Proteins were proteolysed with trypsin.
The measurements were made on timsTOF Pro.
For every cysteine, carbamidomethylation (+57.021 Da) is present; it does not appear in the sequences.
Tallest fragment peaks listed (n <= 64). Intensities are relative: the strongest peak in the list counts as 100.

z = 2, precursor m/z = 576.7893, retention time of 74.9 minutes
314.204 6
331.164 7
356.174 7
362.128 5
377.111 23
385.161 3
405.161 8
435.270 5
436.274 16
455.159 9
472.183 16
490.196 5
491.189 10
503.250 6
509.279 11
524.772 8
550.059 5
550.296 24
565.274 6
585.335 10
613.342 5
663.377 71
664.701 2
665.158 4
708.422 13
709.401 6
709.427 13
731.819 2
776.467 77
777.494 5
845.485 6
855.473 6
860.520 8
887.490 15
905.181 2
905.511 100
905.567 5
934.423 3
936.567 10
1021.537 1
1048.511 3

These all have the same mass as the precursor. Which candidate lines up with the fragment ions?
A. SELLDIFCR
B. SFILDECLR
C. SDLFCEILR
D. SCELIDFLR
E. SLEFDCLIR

D, which is SCELIDFLR.

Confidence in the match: 99%
Explained peaks: 435.27 [y_3 +FLR] | 550.30 [y_4 +D] | 663.38 [y_5 +I] | 776.47 [y_6 +L] | 905.51 [y_7 +E] | 377.11 [b_3 +SCE] | 490.20 [b_4 +L] | 887.49 [y_7-H2O] | 1048.51 [y_8-NH3] | 472.18 [b_4-H2O]